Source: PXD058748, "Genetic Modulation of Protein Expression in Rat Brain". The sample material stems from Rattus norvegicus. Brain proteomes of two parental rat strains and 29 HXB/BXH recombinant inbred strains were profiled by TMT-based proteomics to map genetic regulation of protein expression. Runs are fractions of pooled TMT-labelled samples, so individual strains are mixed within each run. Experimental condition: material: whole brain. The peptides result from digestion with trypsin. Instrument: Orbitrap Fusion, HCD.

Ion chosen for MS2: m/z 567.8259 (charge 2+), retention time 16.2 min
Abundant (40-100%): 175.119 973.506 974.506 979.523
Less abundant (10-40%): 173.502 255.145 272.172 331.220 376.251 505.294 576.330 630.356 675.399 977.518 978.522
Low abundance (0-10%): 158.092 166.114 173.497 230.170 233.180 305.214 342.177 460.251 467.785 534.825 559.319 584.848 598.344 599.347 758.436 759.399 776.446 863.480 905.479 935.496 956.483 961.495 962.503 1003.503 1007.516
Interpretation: (tmtpro)-AEATVSPR
Estimated probability: 0.80
Lower-ranked matches: (tmtpro)-AEAVTSPR, probability 0.20
Observed mass: 1133.637 Da
Fragment matches for the first candidate: [(175.12, "y1"), (255.15, "y2-NH3"), (576.33, "b3"), (630.36, "y6"), (272.17, "y2"), (505.29, "b2"), (376.25, "b1"), (776.45, "b5"), (342.18, "y3-NH3"), (305.21, "intact tag"), (158.09, "y1-NH3"), (759.40, "y7"), (559.32, "y5"), (758.44, "b5-H2O"), (863.48, "b6")]